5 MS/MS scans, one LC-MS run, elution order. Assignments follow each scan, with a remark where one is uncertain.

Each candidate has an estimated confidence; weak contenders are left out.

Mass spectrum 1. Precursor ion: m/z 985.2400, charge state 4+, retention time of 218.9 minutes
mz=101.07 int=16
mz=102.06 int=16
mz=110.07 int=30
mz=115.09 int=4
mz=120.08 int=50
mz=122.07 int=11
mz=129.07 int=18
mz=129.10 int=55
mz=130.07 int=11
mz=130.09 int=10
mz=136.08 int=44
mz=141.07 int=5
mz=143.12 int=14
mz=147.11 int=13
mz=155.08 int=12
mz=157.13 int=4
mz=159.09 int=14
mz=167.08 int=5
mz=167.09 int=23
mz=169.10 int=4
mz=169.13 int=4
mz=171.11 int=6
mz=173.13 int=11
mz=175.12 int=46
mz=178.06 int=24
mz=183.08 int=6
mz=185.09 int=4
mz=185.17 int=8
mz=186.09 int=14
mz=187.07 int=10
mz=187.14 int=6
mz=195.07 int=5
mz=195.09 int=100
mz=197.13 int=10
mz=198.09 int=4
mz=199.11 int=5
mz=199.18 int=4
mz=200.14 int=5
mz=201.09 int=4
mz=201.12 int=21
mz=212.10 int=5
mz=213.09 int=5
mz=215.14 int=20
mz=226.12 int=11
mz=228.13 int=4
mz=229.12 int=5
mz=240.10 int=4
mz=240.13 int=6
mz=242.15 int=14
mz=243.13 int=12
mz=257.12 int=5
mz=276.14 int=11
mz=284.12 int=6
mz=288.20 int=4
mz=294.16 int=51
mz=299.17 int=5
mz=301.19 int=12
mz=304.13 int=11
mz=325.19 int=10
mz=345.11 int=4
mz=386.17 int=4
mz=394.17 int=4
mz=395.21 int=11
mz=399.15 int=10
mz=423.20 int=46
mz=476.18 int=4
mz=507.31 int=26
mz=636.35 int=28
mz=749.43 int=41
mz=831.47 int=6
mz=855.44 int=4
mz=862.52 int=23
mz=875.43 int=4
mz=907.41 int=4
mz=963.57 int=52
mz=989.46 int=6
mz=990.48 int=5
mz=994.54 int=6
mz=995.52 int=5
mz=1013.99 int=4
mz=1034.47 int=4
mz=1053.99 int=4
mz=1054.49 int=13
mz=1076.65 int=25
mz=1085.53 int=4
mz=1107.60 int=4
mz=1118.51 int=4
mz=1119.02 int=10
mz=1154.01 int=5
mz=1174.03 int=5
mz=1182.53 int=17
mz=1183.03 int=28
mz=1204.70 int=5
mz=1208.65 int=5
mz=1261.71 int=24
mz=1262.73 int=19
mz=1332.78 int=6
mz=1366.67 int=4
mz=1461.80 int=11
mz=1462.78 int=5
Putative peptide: GHVEPGEDDLETALRETQEEAGIEAGQLTIIEGFKR [0.99]
From protein: Bis(5'-nucleosyl)-tetraphosphatase [asymmetrical] (NUDT2, P50583)
Ion assignments: y1 (175.12); y4 (507.31); y5 (636.35); y6 (749.43); y7 (862.52); y8 (963.57); y9 (1076.65); y10 (1204.70); y11 (1261.71); y12 (1332.78); y13 (1461.80); b2 (195.09); b3 (294.16); b4 (423.20); b4^2 (212.10); b18^2 (989.46); b19^2 (1053.99); b20^2 (1118.51); b21^2 (1154.01); b22^2 (1182.53); b3-H2O (276.14); b22-NH3^2 (1174.03); a2 (167.09); a4 (395.21); internal AG (129.07); internal GI-CO (143.12); internal PG (155.08); internal GI (171.11); internal EA-H2O (183.08); internal GQ (186.09); internal GE (187.07); internal LT-CO (187.14); internal LT-H2O (197.13); internal EA (201.09); internal VE-CO (201.12); internal LT (215.14); internal VE (229.12); internal QL (242.15); internal LE (243.13); internal AGQ (257.12); internal EPG (284.12); internal GQL (299.17); internal EAGQ (386.17); internal PGED (399.15); Q immonium (101.07); E immonium (102.06); H immonium (110.07); F immonium (120.08); b20^2 isotope (1119.02); b22^2 isotope (1183.03)

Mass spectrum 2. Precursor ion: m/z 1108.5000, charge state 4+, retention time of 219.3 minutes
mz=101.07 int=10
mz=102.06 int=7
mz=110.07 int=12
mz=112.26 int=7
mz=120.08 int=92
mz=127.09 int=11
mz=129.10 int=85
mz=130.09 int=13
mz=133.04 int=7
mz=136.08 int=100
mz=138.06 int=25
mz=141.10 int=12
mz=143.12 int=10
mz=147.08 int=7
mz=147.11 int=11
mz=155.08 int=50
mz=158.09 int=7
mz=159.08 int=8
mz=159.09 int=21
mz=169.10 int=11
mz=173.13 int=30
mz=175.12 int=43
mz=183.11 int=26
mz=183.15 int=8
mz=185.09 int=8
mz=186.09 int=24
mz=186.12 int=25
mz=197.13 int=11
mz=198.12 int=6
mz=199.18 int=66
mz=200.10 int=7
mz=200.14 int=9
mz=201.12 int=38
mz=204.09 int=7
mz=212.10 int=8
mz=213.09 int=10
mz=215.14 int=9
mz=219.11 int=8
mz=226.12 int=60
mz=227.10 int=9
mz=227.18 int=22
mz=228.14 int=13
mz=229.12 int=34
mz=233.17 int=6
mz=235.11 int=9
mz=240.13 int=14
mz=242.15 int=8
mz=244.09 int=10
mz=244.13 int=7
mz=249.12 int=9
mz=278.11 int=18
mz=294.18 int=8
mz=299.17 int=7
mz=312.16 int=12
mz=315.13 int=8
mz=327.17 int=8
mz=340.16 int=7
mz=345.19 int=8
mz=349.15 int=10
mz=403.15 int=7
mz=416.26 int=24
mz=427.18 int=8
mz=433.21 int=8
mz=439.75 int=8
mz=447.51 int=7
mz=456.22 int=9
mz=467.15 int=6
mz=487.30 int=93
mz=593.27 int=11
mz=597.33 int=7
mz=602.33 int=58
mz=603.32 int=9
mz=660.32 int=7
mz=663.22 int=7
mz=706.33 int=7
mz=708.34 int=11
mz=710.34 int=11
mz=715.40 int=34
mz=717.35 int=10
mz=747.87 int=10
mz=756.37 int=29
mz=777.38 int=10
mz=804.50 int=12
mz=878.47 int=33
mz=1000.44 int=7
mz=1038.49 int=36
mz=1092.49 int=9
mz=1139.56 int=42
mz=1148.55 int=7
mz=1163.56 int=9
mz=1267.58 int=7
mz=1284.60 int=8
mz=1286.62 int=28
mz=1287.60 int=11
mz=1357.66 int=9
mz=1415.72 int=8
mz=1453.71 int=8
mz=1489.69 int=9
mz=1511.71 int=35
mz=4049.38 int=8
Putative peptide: FGM[+15.9949]DKIYEGQVEVTGDEYNVESIDGQPGAFTC[+57.0215]YLDAGLAR [0.90]
From protein: Large ribosomal subunit protein uL18 (RPL5, P46777)
Ion assignments: y1 (175.12); y4 (416.26); y5 (487.30); y6 (602.33); y7 (715.40); y8 (878.47); y9 (1038.49); y10 (1139.56); y11 (1286.62); y12 (1357.66); y14 (1511.71); y14^2 (756.37); b4 (467.15); b6 (708.34); b8 (1000.44); b10^2 (593.27); b11 (1284.60); y1-NH3 (158.09); y14-NH3^2 (747.87); b11-NH3 (1267.58); internal PGA (226.12); internal AGL (242.15); internal DAG (244.09); internal EGQ (315.13); Q immonium (101.07); E immonium (102.06); F immonium (120.08); C(cam) immonium (133.04); Y immonium (136.08)

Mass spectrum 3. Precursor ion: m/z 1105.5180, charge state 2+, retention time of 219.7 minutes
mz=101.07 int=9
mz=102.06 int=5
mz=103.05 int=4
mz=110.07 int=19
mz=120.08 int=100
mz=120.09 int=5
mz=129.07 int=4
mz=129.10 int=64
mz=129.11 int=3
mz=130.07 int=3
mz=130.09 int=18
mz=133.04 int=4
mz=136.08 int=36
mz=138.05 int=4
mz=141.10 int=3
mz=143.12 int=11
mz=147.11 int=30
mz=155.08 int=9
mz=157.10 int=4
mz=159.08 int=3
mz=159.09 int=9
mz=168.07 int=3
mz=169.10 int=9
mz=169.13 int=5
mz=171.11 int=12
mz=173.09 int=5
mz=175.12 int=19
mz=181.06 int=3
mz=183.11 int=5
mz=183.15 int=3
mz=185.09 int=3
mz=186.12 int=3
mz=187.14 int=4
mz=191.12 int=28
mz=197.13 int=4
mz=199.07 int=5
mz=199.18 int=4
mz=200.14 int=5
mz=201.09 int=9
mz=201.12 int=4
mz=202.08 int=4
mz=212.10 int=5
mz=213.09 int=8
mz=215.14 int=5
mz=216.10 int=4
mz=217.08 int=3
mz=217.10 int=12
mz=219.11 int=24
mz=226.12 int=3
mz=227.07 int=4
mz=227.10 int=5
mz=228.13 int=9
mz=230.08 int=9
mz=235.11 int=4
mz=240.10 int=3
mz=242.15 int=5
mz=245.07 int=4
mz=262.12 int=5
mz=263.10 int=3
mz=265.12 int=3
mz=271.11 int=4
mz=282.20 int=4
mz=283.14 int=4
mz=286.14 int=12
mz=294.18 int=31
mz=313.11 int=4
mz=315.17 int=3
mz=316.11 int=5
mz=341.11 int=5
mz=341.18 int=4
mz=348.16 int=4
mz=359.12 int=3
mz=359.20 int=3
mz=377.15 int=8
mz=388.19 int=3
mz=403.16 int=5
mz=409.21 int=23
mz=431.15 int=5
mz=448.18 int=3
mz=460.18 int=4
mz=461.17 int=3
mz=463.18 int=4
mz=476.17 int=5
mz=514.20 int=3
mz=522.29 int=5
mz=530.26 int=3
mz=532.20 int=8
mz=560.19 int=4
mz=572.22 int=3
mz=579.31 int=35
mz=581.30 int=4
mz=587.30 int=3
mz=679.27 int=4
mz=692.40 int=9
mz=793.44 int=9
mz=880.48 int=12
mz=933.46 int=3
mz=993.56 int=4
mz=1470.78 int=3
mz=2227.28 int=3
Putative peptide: FAEDN[+0.9840]FNNTYISTIGIDFK [0.40] / FAEDNFN[+0.9840]NTYISTIGIDFK [0.30] / FAEDNFNN[+0.9840]TYISTIGIDFK [0.25]
These differ only in where the modification sits.
From protein: Ras-related protein Rab-13 (RAB13, P51153)
Ion assignments, assuming the first: y1 (147.11); y2 (294.18); y3 (409.21); y4 (522.29); y5 (579.31); y6 (692.40); y7 (793.44); y8 (880.48); y9 (993.56); b2 (219.11); b3 (348.16); b4 (463.18); y1-H2O (129.10); y1-NH3 (130.09); b5-H2O (560.19); a2 (191.12); internal IG-CO (143.12); internal IG (171.11); internal AE-CO (173.09); internal IS-H2O (183.11); internal TI-CO (187.14); internal TI-H2O (197.13); internal AE (201.09); internal IS (201.12); internal TI (215.14); internal NT (216.10); internal ED-CO (217.08); internal ED-H2O (227.07); internal N[+0.9840]F-CO (235.11); internal ED (245.07); internal FN (262.12); internal N[+0.9840]F (263.10); internal TY (265.12); internal GID (286.14); internal AED (316.11); internal N[+0.9840]FN (377.15); E immonium (102.06); F immonium (120.08); Y immonium (136.08)

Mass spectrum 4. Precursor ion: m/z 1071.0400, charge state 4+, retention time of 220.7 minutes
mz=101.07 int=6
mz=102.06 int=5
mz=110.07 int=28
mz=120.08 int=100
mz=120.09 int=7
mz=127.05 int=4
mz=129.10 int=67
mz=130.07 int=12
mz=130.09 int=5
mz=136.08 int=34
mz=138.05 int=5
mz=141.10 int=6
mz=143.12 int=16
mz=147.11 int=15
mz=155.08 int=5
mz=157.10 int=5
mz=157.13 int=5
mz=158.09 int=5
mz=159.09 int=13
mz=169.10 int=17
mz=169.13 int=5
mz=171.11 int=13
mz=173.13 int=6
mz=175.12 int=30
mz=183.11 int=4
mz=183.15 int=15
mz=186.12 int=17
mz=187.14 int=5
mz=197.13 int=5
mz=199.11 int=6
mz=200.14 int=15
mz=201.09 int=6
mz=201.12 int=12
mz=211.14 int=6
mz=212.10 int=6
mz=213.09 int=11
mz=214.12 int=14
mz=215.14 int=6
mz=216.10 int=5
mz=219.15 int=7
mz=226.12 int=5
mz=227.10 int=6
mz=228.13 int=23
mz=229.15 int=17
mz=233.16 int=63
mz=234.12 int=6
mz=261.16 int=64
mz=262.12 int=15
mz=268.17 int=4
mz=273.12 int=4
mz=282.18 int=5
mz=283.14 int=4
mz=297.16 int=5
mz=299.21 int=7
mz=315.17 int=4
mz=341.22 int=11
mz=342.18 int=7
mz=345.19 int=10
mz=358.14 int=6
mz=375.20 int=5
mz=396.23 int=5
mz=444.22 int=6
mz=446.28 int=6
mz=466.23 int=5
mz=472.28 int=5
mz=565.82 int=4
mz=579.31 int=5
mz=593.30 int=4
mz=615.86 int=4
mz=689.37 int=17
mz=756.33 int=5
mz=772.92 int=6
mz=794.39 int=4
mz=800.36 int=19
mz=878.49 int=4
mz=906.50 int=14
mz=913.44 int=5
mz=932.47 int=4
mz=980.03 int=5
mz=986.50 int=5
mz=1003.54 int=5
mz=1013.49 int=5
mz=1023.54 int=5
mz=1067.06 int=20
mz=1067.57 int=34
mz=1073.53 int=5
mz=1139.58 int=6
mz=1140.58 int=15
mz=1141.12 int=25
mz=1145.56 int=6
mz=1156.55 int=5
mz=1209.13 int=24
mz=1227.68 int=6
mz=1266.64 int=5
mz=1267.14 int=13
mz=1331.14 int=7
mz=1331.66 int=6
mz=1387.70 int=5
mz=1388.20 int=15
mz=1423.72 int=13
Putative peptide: LFVGGLNFNTDEQALEDHFSSFGPISEVVVVKDRETQR isolated at M+1 [0.85]
From protein: RNA-binding protein 3 (RBM3, P98179)
Ion assignments: y1 (175.12); y5 (689.37); y5^2 (345.19); y9^2 (565.82); y13^2 (772.92); y16^2 (906.50); y17^2 (980.03); y18^2 (1023.54); y19^2 (1067.06); y21^2 (1209.13); y22^2 (1266.64); y24^2 (1387.70); b2 (261.16); y1-NH3 (158.09); a2 (233.16); internal VGG (214.12); internal GGL (228.13); internal GPI (268.17); internal GGLN (342.18); internal LNF (375.20); Q immonium (101.07); E immonium (102.06); H immonium (110.07); F immonium (120.08); y19^2 isotope (1067.57); y22^2 isotope (1267.14); y24^2 isotope (1388.20)

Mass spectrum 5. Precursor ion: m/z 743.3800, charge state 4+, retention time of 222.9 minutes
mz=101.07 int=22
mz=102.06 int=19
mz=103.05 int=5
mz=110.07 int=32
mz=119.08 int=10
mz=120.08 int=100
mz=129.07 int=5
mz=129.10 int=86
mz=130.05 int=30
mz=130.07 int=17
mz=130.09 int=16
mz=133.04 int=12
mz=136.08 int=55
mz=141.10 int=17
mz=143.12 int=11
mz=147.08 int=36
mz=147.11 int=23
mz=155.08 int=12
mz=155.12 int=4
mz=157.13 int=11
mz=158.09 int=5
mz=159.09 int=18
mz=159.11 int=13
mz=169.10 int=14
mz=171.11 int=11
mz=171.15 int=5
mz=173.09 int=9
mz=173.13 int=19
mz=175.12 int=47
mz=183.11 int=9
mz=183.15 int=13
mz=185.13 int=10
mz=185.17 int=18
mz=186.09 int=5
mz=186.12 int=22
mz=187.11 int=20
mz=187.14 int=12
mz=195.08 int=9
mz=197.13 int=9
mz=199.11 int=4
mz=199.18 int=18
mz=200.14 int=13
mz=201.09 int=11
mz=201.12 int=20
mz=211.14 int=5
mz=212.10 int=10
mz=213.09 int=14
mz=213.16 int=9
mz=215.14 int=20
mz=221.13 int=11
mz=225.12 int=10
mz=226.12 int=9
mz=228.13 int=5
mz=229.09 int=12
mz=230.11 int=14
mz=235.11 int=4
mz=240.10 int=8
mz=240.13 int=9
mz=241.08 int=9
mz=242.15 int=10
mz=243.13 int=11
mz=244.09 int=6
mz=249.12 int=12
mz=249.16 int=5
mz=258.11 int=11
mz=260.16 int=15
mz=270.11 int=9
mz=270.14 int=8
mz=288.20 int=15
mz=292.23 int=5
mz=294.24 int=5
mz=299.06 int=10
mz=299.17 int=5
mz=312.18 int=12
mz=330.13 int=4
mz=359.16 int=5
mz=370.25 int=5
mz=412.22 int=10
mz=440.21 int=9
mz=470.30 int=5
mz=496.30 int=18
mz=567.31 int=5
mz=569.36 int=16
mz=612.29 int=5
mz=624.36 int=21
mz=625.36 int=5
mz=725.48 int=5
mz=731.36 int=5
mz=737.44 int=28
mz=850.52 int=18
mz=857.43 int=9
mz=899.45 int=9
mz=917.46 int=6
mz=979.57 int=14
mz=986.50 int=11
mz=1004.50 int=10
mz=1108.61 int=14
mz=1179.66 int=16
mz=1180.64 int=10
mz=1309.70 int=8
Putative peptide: KLLDVTC[+57.0215]SSLSVTQ[+0.9840]EEAEELLQALHR [0.70] / KLLDVTC[+57.0215]SSLSVTQEEAEELLQALHR isolated at M+1 [0.25]
The extra dalton could be deamidation or an isotope peak.
From protein: COMM domain-containing protein 9 (COMMD9, Q9P000)
Ion assignments, assuming the first: y1 (175.12); y2 (312.18); y4 (496.30); y5 (624.36); y6 (737.44); y7 (850.52); y8 (979.57); y9 (1108.61); y10 (1179.66); b4 (470.30); b5 (569.36); b8 (917.46); b9 (1004.50); y1-NH3 (158.09); b8-H2O (899.45); b9-H2O (986.50); Q immonium (101.07); E immonium (102.06); H immonium (110.07); C(cam) immonium (133.04)

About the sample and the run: The sample material stems from Homo sapiens. Recorded for this sample: strain: HUVEC (primary human umbilical vein endothelial cells); material: endothelial cells; treatment: interleukin 1-beta; extract: cytoplasmic fraction; method: Q Exactive, data-dependent acquisition, label-free. Enzyme used for proteolysis: trypsin. Precursors were fragmented using HCD.